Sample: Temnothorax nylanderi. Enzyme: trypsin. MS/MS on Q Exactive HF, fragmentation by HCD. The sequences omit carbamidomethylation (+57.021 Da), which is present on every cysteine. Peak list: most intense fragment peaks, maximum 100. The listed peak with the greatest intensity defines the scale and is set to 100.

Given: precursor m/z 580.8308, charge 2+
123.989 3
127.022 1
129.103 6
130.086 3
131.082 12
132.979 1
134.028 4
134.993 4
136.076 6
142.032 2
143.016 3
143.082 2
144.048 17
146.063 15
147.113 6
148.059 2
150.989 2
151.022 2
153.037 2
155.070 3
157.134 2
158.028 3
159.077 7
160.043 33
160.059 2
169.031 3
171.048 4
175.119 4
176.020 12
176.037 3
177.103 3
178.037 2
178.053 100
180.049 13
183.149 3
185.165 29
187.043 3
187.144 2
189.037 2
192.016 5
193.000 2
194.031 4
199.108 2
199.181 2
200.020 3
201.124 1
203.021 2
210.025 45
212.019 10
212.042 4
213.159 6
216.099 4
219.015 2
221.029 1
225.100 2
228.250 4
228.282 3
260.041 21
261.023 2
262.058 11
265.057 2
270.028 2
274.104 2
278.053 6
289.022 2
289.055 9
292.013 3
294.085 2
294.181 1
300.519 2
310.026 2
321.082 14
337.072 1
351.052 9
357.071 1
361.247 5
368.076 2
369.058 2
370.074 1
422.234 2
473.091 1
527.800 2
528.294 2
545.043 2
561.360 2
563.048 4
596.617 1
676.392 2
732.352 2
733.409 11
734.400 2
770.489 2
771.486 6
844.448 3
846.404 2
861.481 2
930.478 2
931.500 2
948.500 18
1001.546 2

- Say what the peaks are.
    147.11 y(1)
  361.25 y(3)
  561.36 y(5)
  676.39 y(6)
  733.41 y(7)
  861.48 y(8)
  948.50 y(9)
  213.16 b(2)
  129.10 y(1)-H2O
  130.09 y(1)-NH3
  844.45 y(8)-NH3
  422.23 y(8)-H2O++
  930.48 y(9)-H2O
  185.17 a(2)

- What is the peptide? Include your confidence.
  LVSQGDSITLK, probability 0.99

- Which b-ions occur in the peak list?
  b2.

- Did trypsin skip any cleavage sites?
  No missed sites.